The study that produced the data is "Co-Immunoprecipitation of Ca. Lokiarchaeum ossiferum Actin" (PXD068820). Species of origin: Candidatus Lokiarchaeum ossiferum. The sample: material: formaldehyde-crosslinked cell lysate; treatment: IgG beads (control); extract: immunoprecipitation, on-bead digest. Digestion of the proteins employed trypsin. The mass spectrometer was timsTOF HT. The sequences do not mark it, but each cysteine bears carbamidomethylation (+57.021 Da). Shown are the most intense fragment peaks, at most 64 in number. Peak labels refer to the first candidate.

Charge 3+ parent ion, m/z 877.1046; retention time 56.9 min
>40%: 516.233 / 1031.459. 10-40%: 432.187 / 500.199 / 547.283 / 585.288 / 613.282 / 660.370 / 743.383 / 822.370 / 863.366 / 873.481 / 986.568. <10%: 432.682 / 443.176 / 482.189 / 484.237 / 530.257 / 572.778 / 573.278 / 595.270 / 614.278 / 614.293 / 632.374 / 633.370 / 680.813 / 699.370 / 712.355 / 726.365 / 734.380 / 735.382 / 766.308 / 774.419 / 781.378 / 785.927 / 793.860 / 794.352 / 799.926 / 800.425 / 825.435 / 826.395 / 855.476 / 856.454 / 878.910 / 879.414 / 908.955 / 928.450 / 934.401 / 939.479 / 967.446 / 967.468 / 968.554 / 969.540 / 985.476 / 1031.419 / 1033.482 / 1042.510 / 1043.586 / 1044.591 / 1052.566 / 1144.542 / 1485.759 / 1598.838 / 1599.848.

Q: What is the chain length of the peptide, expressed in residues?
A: Residues: 25.

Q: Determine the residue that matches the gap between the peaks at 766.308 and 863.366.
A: gap=97.058; residue=proline (P); residue mass=97.053

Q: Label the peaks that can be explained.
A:
y7+ 766.31
y8+ 863.37
y8++ 432.19
y9+ 934.40
y10+ 1031.46
y10++ 516.23
y11+ 1144.54
y11++ 572.78
y13++ 680.81
y15++ 793.86
y16++ 822.37
y17++ 878.91
y18++ 928.45
y19++ 985.48
b5+ 547.28
b6+ 660.37
b7+ 774.42
b8+ 873.48
b9+ 986.57
b10+ 1043.59
b14+ 1485.76
b15+ 1598.84
y20-NH3++ 1033.48
b5-NH3+ 530.26
b8-H2O+ 855.48
b8-NH3+ 856.45
b9-H2O+ 968.55
b9-NH3+ 969.54
a6+ 632.37
int PETD 443.18
y11++ 13C 573.28
y17++ 13C 879.41
b10+ 13C 1044.59
b15+ 13C 1599.85

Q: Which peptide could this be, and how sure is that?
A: FTANIINVIGPETDIPAPDM[Oxidation]NTGGR, 99%

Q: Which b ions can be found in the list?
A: b5, b6, b7, b8, b9, b10, b14 and b15.

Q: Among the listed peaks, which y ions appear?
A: y7, y8, y9, y10, y11, y13, y15, y16, y17, y18 and y19.

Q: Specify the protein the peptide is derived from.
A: Glutamate dehydrogenase (NEF87_004432, A0ABY6HZ48), residues 128 to 152.